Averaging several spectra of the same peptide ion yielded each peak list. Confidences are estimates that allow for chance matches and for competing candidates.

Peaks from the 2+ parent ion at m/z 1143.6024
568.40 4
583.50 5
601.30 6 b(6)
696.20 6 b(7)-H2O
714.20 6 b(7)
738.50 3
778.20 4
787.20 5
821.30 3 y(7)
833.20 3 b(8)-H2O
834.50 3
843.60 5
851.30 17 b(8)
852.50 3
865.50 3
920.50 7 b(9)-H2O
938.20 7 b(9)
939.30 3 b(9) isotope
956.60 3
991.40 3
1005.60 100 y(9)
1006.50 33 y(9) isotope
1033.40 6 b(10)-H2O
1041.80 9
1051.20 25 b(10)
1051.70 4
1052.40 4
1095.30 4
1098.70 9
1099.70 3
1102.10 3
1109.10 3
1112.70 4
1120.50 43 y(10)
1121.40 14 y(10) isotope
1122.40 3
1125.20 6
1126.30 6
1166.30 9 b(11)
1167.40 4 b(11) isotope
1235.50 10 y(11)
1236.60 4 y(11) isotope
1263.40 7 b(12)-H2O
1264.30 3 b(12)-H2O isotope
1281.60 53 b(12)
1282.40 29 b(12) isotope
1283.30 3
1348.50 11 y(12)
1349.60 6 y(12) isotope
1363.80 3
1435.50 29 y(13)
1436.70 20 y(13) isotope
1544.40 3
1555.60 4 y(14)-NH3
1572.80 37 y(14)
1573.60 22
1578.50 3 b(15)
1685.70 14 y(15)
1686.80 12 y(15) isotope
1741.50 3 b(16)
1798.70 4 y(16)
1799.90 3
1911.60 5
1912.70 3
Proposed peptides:
* ADTSLIIHSLDDPSLYAVVTR | 0.99
Modified residues: none; Formula: C101H164N26O34; Matched intensity: 80%; Source protein: Uncharacterized protein C21B10.08c (SPBC21B10.08c, P78833); Taxon: Schizosaccharomyces pombe; Order taken from the database: A1-L5, P13-S14, A17-R21

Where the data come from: Organism: Schizosaccharomyces pombe. Fragmentation type: CID. MS2 resolution: low (0.5 m/z tolerance).